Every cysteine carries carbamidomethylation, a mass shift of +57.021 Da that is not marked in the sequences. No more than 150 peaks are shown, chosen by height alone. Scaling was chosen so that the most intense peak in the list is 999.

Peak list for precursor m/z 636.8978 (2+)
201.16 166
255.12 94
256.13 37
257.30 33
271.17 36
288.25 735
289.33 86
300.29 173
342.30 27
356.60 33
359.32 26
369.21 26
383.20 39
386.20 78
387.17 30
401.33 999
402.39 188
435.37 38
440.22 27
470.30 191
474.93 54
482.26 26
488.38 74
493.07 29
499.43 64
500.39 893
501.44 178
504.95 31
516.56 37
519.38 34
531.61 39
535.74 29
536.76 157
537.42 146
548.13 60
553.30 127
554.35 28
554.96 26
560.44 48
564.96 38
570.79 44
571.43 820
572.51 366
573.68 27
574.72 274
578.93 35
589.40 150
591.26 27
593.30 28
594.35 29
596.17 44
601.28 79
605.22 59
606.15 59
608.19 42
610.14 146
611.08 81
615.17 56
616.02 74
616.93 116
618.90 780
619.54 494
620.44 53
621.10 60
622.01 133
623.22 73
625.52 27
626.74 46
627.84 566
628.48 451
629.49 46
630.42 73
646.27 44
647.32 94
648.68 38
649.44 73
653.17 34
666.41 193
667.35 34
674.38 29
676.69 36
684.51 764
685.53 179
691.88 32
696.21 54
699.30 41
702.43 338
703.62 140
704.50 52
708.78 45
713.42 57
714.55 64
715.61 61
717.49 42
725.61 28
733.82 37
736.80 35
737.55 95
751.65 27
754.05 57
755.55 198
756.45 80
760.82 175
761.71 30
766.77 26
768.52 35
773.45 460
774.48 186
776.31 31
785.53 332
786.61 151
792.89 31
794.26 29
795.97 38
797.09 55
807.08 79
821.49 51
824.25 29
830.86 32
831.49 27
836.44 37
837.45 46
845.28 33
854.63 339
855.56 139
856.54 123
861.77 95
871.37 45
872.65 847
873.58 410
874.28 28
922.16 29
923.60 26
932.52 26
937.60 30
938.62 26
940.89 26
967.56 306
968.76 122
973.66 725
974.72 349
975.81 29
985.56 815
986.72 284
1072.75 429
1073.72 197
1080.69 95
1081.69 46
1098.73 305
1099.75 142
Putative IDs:
1. SLVTSTLAVLLR [99%]
Mods: none | Theoretical neutral mass: 1271.7813 Da | Precursor mass error: -0.2 ppm | Share of listed intensity explained: 61% | Backbone bonds with an ion: 10 of 11 | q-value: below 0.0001 | Observed mass: 1271.781 Da
Peak labels: 288.25 y2, 401.33 y3, 500.39 y4, 571.43 y5, 684.51 y6, 785.53 y7, 872.65 y8, 973.66 y9, 1072.75 y10, 201.16 b2, 300.29 b3, 488.38 b5, 589.40 b6, 702.43 b7, 773.45 b8, 985.56 b10, 1098.73 b11, 271.17 y2-NH3, 768.52 y7-NH3, 470.30 b5-H2O, 755.55 b8-H2O, 1080.69 b11-H2O, 627.84 precursor-H2O++, 402.39 y3 isotope, 501.44 y4 isotope, 572.51 y5 isotope, 685.53 y6 isotope, 703.62 b7 isotope, 756.45 b8-H2O isotope, 774.48 b8 isotope, 786.61 y7 isotope, 873.58 y8 isotope, 974.72 y9 isotope, 986.72 b10 isotope, 1073.72 y10 isotope, 1081.69 b11-H2O isotope, 1099.75 b11 isotope

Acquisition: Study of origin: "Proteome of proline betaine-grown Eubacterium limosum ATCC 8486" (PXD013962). In terms of species, the sample is from Eubacterium limosum. Sample details: strain: ATCC 8486; material: cells; medium: defined medium with 50 mM proline betaine; treatment: growth substrate proline betaine. Proteolysis: trypsin. The spectra were recorded on Orbitrap Fusion. MS2 resolution: low (0.5 m/z tolerance).